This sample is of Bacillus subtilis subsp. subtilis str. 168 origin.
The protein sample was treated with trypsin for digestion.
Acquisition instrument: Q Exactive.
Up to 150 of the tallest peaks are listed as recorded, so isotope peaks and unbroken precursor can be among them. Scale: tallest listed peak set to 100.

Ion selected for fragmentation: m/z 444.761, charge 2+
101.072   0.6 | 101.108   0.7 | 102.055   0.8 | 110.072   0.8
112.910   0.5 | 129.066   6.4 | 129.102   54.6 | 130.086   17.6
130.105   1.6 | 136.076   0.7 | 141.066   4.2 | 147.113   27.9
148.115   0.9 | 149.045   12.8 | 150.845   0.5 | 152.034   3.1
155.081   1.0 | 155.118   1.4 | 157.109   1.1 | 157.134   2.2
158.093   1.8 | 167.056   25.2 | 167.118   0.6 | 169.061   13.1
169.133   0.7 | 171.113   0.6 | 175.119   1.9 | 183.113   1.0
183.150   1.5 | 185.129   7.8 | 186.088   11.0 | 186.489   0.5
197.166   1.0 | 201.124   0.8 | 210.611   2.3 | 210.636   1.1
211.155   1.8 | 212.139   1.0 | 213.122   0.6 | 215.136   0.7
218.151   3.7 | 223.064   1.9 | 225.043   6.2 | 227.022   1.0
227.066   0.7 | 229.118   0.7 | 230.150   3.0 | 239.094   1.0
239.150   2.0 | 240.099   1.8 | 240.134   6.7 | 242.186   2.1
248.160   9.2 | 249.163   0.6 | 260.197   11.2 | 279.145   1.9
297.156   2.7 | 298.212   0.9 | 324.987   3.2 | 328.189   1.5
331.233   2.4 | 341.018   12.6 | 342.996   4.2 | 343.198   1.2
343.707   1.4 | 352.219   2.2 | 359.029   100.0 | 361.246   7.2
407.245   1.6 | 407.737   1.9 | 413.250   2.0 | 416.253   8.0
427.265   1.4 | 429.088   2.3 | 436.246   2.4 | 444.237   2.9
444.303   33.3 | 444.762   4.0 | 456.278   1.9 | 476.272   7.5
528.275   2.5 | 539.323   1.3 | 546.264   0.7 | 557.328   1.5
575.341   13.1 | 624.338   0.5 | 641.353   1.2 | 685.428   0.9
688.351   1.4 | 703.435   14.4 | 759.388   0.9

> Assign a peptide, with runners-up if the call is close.
GQKVDLTK
Estimated confidence: secure

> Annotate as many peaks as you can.
  147.113 y1
  248.160 y2
  361.246 y3
  476.272 y4
  575.341 y5
  703.435 y6
  352.219 y6^2
  416.253 y7^2
  186.088 b2
  413.250 b4
  528.275 b5
  641.353 b6
  129.102 y1-H2O
  130.086 y1-NH3
  230.150 y2-H2O
  557.328 y5-H2O
  685.428 y6-H2O
  343.707 y6-NH3^2
  407.245 y7-H2O^2
  407.737 y7-NH3^2
  169.061 b2-NH3
  297.156 b3-NH3
  624.338 b6-NH3
  158.093 a2
  436.246 precursor-NH3^2
  444.762 precursor^2
  328.189 internal VDL
  343.198 internal KVD
  101.072 Imm-Q
  101.108 Imm-K
  130.105 y1-H2O isotope
  148.115 y1 isotope
  249.163 y2 isotope

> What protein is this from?
General stress protein 16U (yceD, P80875), residues 8 to 15.

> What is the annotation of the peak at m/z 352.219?
The signal at m/z 352.219 is annotated y6^2: the last 6 residues (KVDLTK), charge 2+.